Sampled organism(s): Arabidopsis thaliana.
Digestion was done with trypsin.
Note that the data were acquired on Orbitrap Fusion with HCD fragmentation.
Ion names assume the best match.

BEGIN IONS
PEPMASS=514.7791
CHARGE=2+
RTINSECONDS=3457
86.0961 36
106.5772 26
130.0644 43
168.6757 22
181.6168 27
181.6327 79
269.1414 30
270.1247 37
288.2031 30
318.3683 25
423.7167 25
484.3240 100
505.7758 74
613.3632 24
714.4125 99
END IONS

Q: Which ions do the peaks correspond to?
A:
  86.0961 Imm-L/I
  288.2031 y(2)
  484.3240 y(4)
  505.7758 prec-H2O++
  613.3632 y(5)
  714.4125 y(6)

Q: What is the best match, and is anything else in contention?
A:
- QWTEPVLR (confidence 99%)

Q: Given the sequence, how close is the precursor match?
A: Against the calculated m/z of 514.7798, the error is -1.4 ppm.

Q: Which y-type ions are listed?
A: y2, y4, y5 and y6.

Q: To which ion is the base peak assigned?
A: The ion at m/z 484.3240 is y(4), corresponding to the last 4 residues (PVLR), charge 1+.